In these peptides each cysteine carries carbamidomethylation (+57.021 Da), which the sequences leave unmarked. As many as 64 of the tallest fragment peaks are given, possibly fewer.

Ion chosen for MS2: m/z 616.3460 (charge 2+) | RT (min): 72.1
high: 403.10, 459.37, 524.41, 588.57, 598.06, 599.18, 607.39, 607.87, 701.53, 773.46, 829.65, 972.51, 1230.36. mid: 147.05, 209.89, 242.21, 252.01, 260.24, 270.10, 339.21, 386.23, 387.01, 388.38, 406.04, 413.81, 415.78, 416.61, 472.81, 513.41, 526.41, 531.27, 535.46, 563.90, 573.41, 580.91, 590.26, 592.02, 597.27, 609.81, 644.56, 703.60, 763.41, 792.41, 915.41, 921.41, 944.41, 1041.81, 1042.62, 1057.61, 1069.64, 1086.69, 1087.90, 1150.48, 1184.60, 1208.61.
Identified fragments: 147.05: y1 or a2 | 242.21: y2-H2O | 260.24: y2 or a3 | 270.10: b3-H2O | 386.23: b4-NH3 | 388.38: y3 | 403.10: b4 | 459.37: y4 | 472.81: y8^2 | 513.41: b5-H2O | 531.27: b5 | 588.57: y5 | 607.39: parent-H2O^2 | 644.56: b6 | 701.53: y6 | 773.46: b7 | 829.65: y7 | 972.51: b9
Candidate peptides: {"SSLDKIEAQIK": 0.99}
Formula: C53H94N14O19; Monoisotopic mass: 1230.6820 Da; Intensity explained: 48%; Cleavages seen: 7 of 10; From protein: Acetyl-CoA decarbonylase/synthase complex, subunit delta (cdhD, A0A975B9A4); Location: 504-514; Protein's organism: Desulfonema limicola; Neutral mass: 1230.677 Da; Order not shown by the fragments: S1-L3, I10-K11

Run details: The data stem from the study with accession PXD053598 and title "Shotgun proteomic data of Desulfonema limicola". This sample is of Desulfonema limicola str. Jadebusen origin. Proteogenomic study of substrate-dependent catabolic and regulatory networks in the sulfate-reducing family Desulfobacteraceae. This dataset covers shotgun proteomes (soluble fraction) of Desulfonema limicola grown anaerobically with different organic substrates, here butyrate and a fatty acid mix, in biological replicates. Recorded for this sample: strain: Jadebusen; material: cells; extract: whole-cell urea/thiourea lysate, tryptic in-solution digest (shotgun). Cleavage enzyme: trypsin. Note that the instrument was Bruker Daltonics amaZon series. Fragments were measured at unit resolution, so match them within 0.5 m/z.